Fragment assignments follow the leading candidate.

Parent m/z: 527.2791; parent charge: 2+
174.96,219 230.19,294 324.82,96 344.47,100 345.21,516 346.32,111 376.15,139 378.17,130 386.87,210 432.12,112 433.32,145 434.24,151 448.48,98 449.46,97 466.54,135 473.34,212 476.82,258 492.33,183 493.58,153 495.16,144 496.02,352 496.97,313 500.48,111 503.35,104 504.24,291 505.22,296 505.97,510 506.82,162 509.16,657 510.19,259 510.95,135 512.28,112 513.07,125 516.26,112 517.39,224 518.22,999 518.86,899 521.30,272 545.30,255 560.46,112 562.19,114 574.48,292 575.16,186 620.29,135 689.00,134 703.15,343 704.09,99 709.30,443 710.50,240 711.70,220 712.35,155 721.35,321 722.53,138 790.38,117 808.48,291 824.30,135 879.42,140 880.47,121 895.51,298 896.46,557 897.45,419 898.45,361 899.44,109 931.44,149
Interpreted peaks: 174.96 y1 | 345.21 b1 | 434.24 y4 | 492.33 b2 | 518.22 p-H2O^2+ | 545.30 y5-NH3 | 562.19 y5 | 620.29 b3 | 709.30 y6 | 710.50 y6 isotope | 721.35 b4 | 722.53 b4 isotope | 790.38 b5-H2O | 808.48 b5 | 879.42 b6
Proposed peptide: (tmt)-DFQTSAR - firm
Precursor mass error: -1.6 ppm
Explained intensity: 28%
Backbone bonds with an ion: 6 of 6
Protein's organism: Homo sapiens
Precursor neutral mass: 1052.544 Da

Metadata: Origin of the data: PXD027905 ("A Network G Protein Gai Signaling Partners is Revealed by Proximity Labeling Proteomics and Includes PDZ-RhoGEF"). The biological material was derived from Homo sapiens. Protease: trypsin. The spectra come from Orbitrap Fusion, and fragmentation was by CID. MS2 resolution: low (0.5 m/z tolerance).